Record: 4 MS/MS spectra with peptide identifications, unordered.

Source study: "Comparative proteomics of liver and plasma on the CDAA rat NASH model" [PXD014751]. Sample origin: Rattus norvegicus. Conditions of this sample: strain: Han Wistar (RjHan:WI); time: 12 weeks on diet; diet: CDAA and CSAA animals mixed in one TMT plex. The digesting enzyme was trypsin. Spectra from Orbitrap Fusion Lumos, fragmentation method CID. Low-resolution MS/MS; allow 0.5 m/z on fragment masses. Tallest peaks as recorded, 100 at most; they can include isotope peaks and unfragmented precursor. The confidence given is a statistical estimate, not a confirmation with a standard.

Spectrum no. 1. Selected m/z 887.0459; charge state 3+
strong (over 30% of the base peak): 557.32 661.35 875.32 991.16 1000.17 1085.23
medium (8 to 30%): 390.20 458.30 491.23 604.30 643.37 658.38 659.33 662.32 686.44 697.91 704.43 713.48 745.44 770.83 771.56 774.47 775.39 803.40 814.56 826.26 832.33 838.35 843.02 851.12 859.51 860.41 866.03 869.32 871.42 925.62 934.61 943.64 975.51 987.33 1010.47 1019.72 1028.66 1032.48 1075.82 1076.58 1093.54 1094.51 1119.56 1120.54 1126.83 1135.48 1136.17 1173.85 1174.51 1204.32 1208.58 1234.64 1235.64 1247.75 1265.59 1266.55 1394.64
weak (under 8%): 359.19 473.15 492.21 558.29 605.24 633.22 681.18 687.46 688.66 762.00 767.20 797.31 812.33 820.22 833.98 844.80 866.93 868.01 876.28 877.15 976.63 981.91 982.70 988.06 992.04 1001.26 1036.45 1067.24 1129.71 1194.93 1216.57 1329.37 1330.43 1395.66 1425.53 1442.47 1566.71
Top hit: (+229.16)-EVVTSDDGSDC(+57.02)GDGM(+15.99)DLGLTHSF (confidence 99%)
Precursor neutral mass: 2658.116 Da
Interpreted peaks: b1 at 359.19 | y3 at 390.20 | b2 at 458.30 | y4-H2O at 473.15 | y4 at 491.23 | y4 13C at 492.21 | b3 at 557.32 | b3 13C at 558.29 | y5 at 604.30 | y5 13C at 605.24 | y12++ at 633.22 | y6-H2O at 643.37 | b4 at 658.38 | b4 13C at 659.33 | y6 at 661.35 | y6 13C at 662.32 | b11++ at 697.91 | y13-H2O++ at 704.43 | y13++ at 713.48 | b5 at 745.44 | y14++ at 770.83 | y7 at 774.47 | y7 13C at 775.39 | b14-H2O++ at 803.40 | b14++ at 812.33 | y15++ at 814.56 | y16-H2O++ at 833.98 | y16++ at 843.02 | b6 at 860.41 | y8-H2O at 871.42 | b16-H2O++ at 934.61 | b16++ at 943.64 | b7 at 975.51 | b7 13C at 976.63 | b17-H2O++ at 991.16 | b17++ at 1000.17 | b18++ at 1028.66 | b8 at 1032.48 | y9 at 1036.45 | b19++ at 1085.23 | y10 at 1093.54 | y10 13C at 1094.51 | b9 at 1119.56 | b9 13C at 1120.54 | b20++ at 1135.48 | b21++ at 1204.32 | y11 at 1208.58 | b10-H2O at 1216.57 | b10 at 1234.64 | b10 13C at 1235.64 | b22++ at 1247.75 | y12 at 1265.59 | y12 13C at 1266.55 | b11 at 1394.64 | b11 13C at 1395.66 | y13 at 1425.53 | b13 at 1566.71

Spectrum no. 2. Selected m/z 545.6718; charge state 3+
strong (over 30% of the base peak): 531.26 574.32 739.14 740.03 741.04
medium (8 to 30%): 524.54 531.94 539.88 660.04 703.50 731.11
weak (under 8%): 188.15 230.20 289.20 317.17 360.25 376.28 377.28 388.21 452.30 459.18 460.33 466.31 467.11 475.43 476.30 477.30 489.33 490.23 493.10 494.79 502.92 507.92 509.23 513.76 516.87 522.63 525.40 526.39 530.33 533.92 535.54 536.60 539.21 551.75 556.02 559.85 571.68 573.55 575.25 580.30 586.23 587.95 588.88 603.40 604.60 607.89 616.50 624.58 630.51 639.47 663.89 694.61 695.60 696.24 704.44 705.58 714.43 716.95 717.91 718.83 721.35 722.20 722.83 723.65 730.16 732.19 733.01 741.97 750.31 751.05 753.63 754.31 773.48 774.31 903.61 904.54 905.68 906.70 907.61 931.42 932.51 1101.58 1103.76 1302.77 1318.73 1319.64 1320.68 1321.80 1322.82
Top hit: (+229.16)-SAADK(+229.16)TNIK(+229.16) (confidence 99%)
Precursor neutral mass: 1633.994 Da
Interpreted peaks: b1 at 317.17 | y1 at 376.28 | y1 13C at 377.28 | b2 at 388.21 | b5++ at 466.31 | y2 at 489.33 | y2 13C at 490.23 | b6++ at 516.87 | y5++ at 531.26 | precursor-H2O+++ at 539.88 | b4 or b7++ at 574.32 | y6++ at 588.88 | y3 at 603.40 | y3 13C at 604.60 | y7++ at 624.58 | b8++ at 630.51 | y8++ at 660.04

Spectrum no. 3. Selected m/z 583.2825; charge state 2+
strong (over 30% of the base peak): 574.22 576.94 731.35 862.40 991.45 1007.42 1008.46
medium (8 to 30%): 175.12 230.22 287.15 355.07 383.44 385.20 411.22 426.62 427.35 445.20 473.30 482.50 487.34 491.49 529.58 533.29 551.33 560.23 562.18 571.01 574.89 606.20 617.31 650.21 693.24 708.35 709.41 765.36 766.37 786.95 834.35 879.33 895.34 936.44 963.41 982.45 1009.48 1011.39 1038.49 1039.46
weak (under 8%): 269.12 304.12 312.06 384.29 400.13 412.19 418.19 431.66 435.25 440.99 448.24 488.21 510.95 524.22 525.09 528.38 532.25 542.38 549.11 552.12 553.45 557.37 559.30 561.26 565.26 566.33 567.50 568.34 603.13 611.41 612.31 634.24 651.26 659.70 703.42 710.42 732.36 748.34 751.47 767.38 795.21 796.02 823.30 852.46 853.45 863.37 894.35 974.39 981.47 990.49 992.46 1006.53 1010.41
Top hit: (+229.16)-GWSGNMER (confidence 99%)
Source protein: Endoplasmin (Hsp90b1, Q66HD0)
Residues: 653-660
Precursor neutral mass: 1164.550 Da
Interpreted peaks: y1 at 175.12 | b1 at 287.15 | y2 at 304.12 | y3-NH3 at 418.19 | y3 at 435.25 | a2 at 445.20 | b2 at 473.30 | b3 at 560.23 | b3 13C at 561.26 | precursor-H2O++ at 574.22 | y5 at 606.20 | b4 at 617.31 | y6 at 693.24 | b5 at 731.35 | b5 13C at 732.36 | b6 at 862.40 | b6 13C at 863.37 | y7 at 879.33 | a7 at 963.41 | b7-NH3 at 974.39 | b7 at 991.45 | b7 13C at 992.46

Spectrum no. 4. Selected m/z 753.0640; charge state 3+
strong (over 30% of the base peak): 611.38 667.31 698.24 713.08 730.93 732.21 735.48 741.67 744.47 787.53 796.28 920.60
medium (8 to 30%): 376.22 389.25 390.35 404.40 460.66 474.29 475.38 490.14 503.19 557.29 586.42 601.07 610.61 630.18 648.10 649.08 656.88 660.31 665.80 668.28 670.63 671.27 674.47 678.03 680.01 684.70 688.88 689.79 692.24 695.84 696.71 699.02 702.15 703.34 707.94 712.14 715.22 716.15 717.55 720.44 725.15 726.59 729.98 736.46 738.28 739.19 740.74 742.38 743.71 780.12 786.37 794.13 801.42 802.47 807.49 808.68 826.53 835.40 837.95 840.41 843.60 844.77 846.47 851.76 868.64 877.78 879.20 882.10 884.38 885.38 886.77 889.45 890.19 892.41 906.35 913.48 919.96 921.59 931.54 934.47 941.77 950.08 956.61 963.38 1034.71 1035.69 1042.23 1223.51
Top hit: (+229.16)-AVPNPVINPYQPAPPSGYF (confidence 90%)
Source protein: Polyadenylate-binding protein 1 (Pabpc1, Q9EPH8)
Residues: 391-409
Precursor neutral mass: 2256.170 Da
Interpreted peaks: b4 at 611.38 | b10++ at 648.10 | y6 at 667.31 | y6 13C at 668.28 | b11++ at 712.14 | y7 at 738.28 | b13++ at 796.28 | b6 at 807.49 | y8 at 835.40 | b7 at 920.60 | b7 13C at 921.59 | y9 at 963.38 | b8 at 1034.71 | b8 13C at 1035.69 | y11 at 1223.51